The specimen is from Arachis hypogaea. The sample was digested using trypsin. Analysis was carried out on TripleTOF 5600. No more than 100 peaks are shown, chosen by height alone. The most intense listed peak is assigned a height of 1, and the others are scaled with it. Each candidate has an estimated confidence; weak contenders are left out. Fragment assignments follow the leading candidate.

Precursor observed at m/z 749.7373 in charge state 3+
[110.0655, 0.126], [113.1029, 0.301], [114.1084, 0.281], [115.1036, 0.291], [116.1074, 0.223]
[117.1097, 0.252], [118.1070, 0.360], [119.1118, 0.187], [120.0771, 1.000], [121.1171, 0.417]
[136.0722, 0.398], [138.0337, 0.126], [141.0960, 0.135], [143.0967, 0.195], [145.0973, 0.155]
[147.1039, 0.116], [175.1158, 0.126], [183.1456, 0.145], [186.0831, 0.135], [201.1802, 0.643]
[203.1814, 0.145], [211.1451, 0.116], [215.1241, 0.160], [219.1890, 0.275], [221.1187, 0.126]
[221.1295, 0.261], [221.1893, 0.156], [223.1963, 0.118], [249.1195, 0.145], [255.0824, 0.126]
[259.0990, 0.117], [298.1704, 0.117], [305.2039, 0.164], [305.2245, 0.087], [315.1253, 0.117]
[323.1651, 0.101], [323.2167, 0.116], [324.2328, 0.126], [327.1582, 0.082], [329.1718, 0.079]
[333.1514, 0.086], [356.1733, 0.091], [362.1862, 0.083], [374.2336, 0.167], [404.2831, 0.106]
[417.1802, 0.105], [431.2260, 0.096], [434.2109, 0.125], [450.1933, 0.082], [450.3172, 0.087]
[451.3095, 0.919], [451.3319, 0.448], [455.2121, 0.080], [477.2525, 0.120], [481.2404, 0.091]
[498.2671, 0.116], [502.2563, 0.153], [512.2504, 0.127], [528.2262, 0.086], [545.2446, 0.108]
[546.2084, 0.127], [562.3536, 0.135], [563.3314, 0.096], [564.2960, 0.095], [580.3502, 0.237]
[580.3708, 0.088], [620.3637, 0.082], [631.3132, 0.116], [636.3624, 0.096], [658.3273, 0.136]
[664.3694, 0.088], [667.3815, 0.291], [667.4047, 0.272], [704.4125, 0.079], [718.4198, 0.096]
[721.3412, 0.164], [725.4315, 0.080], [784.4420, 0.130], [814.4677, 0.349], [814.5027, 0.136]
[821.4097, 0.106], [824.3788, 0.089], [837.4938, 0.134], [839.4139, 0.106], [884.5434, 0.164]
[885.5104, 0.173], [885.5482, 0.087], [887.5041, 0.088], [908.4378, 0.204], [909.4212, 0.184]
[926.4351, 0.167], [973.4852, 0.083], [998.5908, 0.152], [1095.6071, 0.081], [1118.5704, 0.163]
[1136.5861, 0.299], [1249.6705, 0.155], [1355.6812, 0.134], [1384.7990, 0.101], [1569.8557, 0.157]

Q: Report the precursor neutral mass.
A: Multiplying (m/z − 1.00728) by 3 gives a neutral mass of 2246.190 Da.

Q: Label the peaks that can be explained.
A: y1 +K(itraq8) = 451.3095, y2 +E = 580.3708, y3 +S = 667.3815, y4 +F = 814.4677, y5 +A = 885.5104, y6 +L = 998.5908, b2 +TF = 249.1195, b4 +GQ = 434.2109, b7 +EIY = 839.4139, b8 +S = 926.4351, b10 +PL = 1136.5861, b11 +L = 1249.6705, y2-H2O = 562.3536, y2-NH3 = 563.3314, b4-NH3 = 417.1802, b5-H2O = 545.2446, b6-H2O = 658.3273, b8-H2O = 908.4378, b8-NH3 = 909.4212, b10-H2O = 1118.5704, a2 = 221.1295, int. PLL = 324.2328, tag reporter = 113.1029, tag reporter = 114.1084, tag reporter = 115.1036, tag reporter = 116.1074, tag reporter = 117.1097, tag reporter = 118.1070, tag reporter = 119.1118, tag reporter = 121.1171

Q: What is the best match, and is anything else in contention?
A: {"TFGQEIYSPLLLAFSEK(itraq8)": 0.99}

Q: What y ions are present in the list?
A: y1, y2, y3, y4, y5 and y6.

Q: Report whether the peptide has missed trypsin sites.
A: No.

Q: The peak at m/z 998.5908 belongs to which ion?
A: m/z 998.5908 is identified as y6, representing the last 6 residues (LAFSEK), charge 1+.